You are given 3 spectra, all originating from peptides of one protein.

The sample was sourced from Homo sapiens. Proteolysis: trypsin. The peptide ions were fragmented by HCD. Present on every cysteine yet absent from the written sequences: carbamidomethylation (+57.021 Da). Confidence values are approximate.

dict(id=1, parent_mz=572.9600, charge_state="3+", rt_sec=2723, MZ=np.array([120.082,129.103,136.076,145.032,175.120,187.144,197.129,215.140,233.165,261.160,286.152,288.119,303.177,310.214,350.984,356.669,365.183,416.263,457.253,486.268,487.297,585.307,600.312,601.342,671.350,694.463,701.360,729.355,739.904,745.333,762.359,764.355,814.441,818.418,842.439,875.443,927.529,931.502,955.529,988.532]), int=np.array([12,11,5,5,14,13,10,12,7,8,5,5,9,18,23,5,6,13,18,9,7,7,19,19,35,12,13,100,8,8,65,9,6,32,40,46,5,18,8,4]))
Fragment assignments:
  175.120 y1
  286.152 y2-17
  303.177 y2
  356.669 b6-17(2+)
  365.183 b6(2+)
  416.263 y3
  486.268 b4
  487.297 y4
  600.312 b5
  701.360 a6
  729.355 b6
  745.333 y6-17
  762.359 y6
  814.441 a7
  842.439 b7
  875.443 y7
  927.529 a8
  955.529 b8
  988.532 y8
Ranked matches:
- RLSENEIICN(deam)ALQR - 90%

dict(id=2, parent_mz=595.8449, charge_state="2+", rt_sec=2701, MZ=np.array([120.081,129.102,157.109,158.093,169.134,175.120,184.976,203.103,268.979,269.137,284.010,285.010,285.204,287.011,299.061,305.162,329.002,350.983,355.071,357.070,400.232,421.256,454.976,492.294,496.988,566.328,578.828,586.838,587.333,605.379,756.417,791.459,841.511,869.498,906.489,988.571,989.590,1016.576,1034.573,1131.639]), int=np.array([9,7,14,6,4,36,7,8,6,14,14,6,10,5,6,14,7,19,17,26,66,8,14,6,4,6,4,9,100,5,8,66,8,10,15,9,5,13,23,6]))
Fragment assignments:
  120.081 imm F
  157.109 y1-18
  158.093 y1-17
  175.120 y1
  285.204 b2
  305.162 y2-17
  400.232 b3
  492.294 y4
  586.838 p-18(2+)
  587.333 p-17(2+)
  605.379 y5
  756.417 b6
  791.459 y6
  841.511 a7
  869.498 b7
  906.489 y7
  988.571 a8
  1016.576 b8
  1034.573 y8
Ranked matches:
- RKDWIGIFR - 99%

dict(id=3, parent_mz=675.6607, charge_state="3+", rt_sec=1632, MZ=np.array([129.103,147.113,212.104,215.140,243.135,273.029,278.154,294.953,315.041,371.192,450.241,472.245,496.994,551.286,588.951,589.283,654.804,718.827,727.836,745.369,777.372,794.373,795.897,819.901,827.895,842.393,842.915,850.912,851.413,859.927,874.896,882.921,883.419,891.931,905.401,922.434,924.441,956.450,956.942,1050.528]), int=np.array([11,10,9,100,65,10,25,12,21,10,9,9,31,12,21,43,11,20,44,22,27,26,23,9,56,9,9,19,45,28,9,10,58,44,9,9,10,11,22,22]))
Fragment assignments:
  129.103 y1-18
  147.113 y1
  215.140 a2
  243.135 b2
  278.154 y2
  371.192 b3
  450.241 y4
  472.245 b4
  551.286 y5
  654.804 y11-17(2+)
  718.827 y12-18(2+)
  727.836 y12(2+)
  745.369 y13-64(2+)
  777.372 y13(2+)
  794.373 y7
  795.897 y14-64(2+)
  827.895 y14(2+)
  859.927 y15-64(2+)
  882.921 y15-18(2+)
  883.419 y15-17(2+)
  891.931 y15(2+)
  905.401 y8-17
  922.434 y8
  956.450 y16(2+)
  1050.528 y9
Ranked matches:
- LEQTVEQM(ox)KQNETTAMK - 99%

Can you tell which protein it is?
Calcium-binding and coiled-coil domain-containing protein 2 (CALCOCO2, Q13137).

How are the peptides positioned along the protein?
RKDWIGIFR (52-60), LEQTVEQMKQNETTAMK (282-298), RLSENEIICNALQR (313-326).

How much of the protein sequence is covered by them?
Sequence coverage: 40/446 residues, 9%.